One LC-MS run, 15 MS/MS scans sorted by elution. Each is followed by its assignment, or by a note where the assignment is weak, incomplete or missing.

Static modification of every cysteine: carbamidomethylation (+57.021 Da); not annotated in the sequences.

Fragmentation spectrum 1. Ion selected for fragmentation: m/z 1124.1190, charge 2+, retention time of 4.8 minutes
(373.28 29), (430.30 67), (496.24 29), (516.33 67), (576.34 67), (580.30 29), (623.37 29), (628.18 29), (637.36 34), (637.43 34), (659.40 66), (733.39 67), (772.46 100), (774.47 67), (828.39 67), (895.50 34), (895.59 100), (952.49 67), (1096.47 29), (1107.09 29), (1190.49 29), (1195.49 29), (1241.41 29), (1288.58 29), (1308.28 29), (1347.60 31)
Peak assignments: no assignments
Shortlist: unassigned

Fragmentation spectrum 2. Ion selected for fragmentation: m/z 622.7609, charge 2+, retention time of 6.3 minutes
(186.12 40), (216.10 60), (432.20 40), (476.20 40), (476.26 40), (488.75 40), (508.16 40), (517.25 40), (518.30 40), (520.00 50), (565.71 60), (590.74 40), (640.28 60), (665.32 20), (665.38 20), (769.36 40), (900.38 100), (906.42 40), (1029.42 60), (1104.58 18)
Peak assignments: 640.28 is y5 | 900.38 is y7 +ME | 1029.42 is y8 +E | 216.10 is b2 +SQ
Shortlist:
1) SQEMESYNEK - more likely than not

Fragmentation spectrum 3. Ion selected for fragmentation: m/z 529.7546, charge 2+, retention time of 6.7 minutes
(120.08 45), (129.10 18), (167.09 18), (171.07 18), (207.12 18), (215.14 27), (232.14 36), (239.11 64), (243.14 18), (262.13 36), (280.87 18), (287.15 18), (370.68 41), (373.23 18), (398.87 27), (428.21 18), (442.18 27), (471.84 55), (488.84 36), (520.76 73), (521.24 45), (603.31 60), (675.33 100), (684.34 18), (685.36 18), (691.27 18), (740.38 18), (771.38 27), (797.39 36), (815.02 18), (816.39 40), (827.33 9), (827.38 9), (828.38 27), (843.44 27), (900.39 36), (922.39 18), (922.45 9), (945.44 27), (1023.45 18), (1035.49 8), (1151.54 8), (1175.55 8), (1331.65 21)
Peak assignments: 232.14 is y2 +GR | 603.31 is y5 +EIE | 370.68 is y6²⁺ +H | 797.39 is y7 +G | 827.38 is b7 | 520.76 is precursor-H2O²⁺ | 521.24 is precursor-NH3²⁺ | 120.08 is Imm-F
Shortlist:
1) FNGHEIEGR - about even

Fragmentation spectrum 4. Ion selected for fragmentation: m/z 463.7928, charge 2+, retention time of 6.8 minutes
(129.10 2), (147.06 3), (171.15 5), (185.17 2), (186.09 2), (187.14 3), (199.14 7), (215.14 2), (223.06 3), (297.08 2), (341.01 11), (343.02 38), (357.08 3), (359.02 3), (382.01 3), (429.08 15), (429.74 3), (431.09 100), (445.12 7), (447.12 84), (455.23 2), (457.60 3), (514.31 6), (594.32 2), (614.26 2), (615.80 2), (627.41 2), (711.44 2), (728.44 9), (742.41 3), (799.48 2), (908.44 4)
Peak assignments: no assignments
Shortlist: unidentified

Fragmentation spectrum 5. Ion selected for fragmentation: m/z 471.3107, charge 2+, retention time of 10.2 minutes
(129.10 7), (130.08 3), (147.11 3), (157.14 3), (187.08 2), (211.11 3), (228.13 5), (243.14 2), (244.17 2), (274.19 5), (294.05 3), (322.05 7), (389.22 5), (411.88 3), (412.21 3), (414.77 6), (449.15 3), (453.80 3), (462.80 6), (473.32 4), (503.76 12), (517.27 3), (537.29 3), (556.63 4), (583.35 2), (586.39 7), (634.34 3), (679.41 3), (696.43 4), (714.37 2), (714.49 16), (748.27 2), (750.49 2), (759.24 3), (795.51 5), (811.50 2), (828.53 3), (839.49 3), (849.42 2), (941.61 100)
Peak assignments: 147.11 is y1 +K | 473.32 is y4 +NIV | 586.39 is y5 +I | 714.49 is y6 +K | 828.53 is y7 +N | 414.77 is y7²⁺ | 228.13 is b2 +LN | 583.35 is b5 +KIN | 696.43 is b6 +I | 795.51 is b7 +V | 129.10 is y1-H2O | 811.50 is y7-NH3 | 211.11 is b2-NH3 | 679.41 is b6-NH3 | 462.80 is precursor-NH3²⁺ | 941.61 is precursor
Shortlist:
1) LNKINIVK - highly likely
Elemental formula: C43H80N12O11
Calculated mass: 940.6070 Da

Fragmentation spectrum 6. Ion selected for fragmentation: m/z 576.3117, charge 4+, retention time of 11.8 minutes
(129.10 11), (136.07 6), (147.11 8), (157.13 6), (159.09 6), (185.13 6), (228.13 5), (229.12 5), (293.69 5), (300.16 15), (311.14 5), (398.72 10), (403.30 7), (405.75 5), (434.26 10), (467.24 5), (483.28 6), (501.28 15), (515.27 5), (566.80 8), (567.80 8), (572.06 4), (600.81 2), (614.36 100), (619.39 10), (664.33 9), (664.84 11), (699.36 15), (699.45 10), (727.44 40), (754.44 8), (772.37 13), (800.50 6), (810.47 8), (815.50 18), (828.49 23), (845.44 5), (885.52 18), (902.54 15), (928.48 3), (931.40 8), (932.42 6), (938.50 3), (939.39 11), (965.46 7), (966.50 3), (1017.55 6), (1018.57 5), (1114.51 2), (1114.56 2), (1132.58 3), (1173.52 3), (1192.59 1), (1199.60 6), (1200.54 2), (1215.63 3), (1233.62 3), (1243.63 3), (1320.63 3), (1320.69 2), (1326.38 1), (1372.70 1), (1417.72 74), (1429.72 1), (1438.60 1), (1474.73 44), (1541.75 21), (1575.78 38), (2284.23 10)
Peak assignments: no assignments
Shortlist: not identified

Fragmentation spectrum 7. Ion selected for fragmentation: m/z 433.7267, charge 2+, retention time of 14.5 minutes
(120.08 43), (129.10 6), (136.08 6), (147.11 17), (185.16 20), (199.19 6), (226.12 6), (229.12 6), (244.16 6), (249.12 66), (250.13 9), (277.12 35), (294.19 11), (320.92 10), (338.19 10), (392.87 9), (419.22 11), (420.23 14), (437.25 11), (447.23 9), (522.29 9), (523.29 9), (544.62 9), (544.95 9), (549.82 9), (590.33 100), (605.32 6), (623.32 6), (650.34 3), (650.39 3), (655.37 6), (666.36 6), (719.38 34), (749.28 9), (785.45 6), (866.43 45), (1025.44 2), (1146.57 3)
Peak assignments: 147.11 is y1 +K | 420.23 is y4 +MAA | 590.33 is y6 +GI | 719.38 is y7 +E | 277.12 is b2 +FE | 447.23 is b4 +GI | 249.12 is a2 | 120.08 is Imm-F
Shortlist:
1) FEGIMAAK - more likely than not

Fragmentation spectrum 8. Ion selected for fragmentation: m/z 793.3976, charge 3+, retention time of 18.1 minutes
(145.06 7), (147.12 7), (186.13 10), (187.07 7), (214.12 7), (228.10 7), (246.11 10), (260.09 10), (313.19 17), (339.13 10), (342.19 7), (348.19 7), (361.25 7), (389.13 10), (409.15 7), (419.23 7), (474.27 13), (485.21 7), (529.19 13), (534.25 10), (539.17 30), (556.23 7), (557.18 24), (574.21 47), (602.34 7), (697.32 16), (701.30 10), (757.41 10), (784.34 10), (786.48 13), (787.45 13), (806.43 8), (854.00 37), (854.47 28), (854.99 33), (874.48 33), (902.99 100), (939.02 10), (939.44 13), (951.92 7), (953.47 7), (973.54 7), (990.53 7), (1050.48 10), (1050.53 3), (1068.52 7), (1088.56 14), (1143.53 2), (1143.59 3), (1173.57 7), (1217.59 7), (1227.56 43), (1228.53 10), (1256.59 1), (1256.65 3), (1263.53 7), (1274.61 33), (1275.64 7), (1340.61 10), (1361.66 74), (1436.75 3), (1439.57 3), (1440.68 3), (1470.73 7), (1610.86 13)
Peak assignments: 361.25 is y3 +ITK | 953.47 is y8 | 757.41 is y13²⁺ | 1610.86 is y14 +P | 854.47 is y15²⁺ +P | 902.99 is y16²⁺ +P | 260.09 is b3 +SGD | 389.13 is b4 +E | 574.21 is b6 +NA | 854.00 is y16-H3PO4²⁺ | 557.18 is b6-NH3
Shortlist:
1) SGDENAPPPPPRPIS(+79.97)PVTQITK - highly likely
Elemental formula: C101H165N28O36P
Calculated mass: 2377.1679 Da

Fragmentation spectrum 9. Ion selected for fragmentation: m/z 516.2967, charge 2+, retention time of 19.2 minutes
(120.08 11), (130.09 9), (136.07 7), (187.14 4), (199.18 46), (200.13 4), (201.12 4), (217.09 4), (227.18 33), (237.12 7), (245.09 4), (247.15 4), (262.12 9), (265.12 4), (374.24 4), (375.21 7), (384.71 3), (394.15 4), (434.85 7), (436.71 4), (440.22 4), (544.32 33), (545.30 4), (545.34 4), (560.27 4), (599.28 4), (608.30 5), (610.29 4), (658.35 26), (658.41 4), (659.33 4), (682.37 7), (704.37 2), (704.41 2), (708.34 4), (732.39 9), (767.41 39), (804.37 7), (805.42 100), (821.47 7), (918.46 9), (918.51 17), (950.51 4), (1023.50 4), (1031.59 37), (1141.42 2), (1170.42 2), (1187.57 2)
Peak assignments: 658.35 is y6 | 805.42 is y7 +F | 918.51 is y8 +L | 227.18 is b2 +LL | 374.24 is b3 +F | 199.18 is a2 | 1031.59 is precursor | 262.12 is FN internal | 120.08 is Imm-F
Shortlist:
1) LLFNPNVSK - about even

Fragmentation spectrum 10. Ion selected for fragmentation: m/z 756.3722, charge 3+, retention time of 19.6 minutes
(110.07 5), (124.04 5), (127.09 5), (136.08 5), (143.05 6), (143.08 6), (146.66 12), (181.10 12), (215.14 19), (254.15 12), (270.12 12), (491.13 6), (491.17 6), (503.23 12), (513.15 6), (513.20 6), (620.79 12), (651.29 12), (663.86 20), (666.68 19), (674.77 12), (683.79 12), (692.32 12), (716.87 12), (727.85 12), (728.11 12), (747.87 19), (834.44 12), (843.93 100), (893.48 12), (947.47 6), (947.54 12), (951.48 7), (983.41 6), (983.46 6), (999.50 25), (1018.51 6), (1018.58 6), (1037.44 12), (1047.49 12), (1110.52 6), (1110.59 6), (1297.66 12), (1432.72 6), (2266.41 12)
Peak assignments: no assignments
Shortlist: unidentified

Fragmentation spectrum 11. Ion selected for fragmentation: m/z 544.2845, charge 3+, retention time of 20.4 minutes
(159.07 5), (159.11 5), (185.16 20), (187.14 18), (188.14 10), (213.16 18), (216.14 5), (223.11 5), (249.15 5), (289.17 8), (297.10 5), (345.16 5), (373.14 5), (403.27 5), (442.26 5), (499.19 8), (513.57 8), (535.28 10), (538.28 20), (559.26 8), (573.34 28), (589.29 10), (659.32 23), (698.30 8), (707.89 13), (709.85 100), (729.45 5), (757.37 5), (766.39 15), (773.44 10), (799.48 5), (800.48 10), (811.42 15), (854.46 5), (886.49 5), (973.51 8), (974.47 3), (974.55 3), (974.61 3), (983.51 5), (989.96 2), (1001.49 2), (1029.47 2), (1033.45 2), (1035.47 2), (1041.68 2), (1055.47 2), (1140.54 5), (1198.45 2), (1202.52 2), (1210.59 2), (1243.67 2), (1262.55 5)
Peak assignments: 559.26 is y9²⁺ | 659.32 is y11²⁺ +SL | 709.85 is y12²⁺ +T | 766.39 is y13²⁺ +L | 213.16 is b2 +VL | 1029.47 is y8-NH3 | 757.37 is y13-H2O²⁺ | 811.42 is b8-H2O | 185.16 is a2 | 538.28 is precursor-H2O³⁺
Shortlist:
1) VLTSLADELRDENR - highly likely
Elemental formula: C67H115N21O26
Calculated mass: 1629.8322 Da

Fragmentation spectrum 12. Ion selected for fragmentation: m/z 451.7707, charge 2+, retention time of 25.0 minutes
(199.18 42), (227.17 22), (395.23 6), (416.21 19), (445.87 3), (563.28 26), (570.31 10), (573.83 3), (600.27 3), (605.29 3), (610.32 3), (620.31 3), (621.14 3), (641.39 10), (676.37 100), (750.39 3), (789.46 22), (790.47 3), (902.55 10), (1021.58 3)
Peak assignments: 416.21 is y4 | 563.28 is y5 +F | 676.37 is y6 +L | 789.46 is y7 +L | 395.23 is y7²⁺ | 227.17 is b2 +LL | 199.18 is a2
Shortlist:
1) LLLFPDGK - highly likely
Elemental formula: C44H71N9O11
Calculated mass: 901.5273 Da

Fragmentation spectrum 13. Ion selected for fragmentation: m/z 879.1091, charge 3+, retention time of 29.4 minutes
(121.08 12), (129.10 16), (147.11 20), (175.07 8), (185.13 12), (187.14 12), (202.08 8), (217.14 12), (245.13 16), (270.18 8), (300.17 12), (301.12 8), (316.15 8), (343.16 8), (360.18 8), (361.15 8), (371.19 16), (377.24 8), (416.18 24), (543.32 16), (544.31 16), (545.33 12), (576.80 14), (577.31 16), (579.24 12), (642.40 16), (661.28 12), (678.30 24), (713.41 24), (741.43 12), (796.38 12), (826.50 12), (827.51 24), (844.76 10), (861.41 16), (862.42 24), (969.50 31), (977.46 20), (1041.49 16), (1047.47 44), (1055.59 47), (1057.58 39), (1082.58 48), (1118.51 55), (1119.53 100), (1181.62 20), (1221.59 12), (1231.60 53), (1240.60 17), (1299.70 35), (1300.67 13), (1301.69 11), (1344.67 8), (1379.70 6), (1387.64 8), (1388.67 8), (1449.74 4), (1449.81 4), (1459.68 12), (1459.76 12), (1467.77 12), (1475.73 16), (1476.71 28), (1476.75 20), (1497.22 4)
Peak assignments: no assignments
Shortlist: unidentified

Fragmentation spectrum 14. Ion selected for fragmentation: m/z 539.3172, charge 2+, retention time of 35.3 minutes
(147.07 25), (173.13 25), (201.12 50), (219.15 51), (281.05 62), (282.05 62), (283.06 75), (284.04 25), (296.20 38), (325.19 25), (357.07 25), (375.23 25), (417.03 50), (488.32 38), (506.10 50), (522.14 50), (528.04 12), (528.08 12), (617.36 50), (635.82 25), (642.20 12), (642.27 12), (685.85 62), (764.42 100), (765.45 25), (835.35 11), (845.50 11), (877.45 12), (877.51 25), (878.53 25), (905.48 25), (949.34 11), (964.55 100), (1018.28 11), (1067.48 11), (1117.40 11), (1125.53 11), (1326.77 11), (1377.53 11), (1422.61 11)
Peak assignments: 375.23 is y3 +ISR | 488.32 is y4 +L | 617.36 is y5 +E | 764.42 is y6 +F | 877.51 is y7 +L | 964.55 is y8 +S | 201.12 is b2 +IS | 296.20 is b3-H2O | 173.13 is a2
Shortlist:
1) ISLFELISR - almost certain
Elemental formula: C50H84N12O14
Calculated mass: 1076.6230 Da

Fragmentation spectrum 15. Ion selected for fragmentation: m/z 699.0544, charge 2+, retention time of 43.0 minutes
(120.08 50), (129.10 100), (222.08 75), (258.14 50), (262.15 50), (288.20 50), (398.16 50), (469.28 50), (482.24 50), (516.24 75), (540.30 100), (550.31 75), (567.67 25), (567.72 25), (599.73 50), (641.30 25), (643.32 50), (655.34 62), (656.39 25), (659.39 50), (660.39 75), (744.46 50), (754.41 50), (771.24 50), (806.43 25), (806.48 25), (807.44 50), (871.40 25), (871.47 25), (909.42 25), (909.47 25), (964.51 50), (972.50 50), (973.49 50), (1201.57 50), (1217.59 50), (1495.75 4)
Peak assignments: no assignments
Shortlist: no peptide assigned

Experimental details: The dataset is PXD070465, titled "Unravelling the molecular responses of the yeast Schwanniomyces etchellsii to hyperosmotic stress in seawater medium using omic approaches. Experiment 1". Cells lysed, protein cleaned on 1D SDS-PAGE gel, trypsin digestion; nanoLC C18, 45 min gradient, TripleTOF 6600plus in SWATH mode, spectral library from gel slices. The sample: organism: Schwanniomyces etchellsii; strain: CECT 11406; material: yeast cells. Protease: trypsin. Acquired on TripleTOF 6600+.